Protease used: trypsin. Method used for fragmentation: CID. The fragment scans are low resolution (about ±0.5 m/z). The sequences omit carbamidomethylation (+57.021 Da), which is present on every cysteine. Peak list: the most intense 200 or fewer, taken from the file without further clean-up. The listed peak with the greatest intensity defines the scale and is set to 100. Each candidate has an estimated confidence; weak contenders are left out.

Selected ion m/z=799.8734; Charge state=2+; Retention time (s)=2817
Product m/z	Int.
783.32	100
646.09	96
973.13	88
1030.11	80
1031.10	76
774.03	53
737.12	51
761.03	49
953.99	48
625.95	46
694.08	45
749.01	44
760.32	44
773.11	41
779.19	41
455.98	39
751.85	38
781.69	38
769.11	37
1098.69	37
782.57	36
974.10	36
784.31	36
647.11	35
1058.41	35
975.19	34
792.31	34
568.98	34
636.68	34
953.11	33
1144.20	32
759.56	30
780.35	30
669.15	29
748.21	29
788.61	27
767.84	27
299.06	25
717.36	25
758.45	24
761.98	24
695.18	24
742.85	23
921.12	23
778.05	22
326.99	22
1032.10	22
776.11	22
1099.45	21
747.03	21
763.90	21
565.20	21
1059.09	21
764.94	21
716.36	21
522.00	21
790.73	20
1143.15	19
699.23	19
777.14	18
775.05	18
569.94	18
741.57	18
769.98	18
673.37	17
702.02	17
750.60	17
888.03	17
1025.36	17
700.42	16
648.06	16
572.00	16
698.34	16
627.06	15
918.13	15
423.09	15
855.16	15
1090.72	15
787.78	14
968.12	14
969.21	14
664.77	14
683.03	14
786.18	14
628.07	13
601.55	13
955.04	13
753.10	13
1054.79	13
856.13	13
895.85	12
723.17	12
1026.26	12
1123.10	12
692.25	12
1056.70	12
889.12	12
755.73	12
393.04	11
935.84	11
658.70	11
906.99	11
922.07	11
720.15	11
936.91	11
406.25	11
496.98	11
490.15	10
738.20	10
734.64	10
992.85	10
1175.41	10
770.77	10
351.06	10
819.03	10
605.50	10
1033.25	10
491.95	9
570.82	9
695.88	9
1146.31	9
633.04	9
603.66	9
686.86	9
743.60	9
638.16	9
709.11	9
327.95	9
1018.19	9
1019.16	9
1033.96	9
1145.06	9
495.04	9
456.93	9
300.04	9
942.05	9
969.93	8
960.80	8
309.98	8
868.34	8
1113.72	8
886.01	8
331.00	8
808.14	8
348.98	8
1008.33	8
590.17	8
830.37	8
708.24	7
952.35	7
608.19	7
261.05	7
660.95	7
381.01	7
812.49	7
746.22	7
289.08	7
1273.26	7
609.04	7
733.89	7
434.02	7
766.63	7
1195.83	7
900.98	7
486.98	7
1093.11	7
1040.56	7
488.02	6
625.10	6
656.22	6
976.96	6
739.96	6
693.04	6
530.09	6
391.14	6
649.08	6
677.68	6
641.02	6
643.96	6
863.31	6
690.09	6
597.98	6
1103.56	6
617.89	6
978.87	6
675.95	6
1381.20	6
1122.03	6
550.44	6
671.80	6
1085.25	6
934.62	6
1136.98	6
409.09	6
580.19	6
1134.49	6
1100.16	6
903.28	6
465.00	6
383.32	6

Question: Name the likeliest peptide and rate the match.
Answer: YYELGPDDPPYAAK (0.99)

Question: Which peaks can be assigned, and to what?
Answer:
289.08,y(3)
326.99,b(2)
434.02,y(4)-H2O
455.98,b(3)
456.93,b(3) 13C
486.98,y(9)(2+)
568.98,b(4)
597.98,a(5)
625.95,b(5)
627.06,b(5) 13C
636.68,y(12)(2+)
646.09,y(6)
647.11,y(6) 13C
723.17,b(6)
761.03,y(7)
761.98,y(7) 13C
790.73,p-H2O(2+)
953.11,b(8)
973.13,y(9)
974.10,y(9) 13C
1030.11,y(10)
1143.15,y(11)
1381.20,b(12)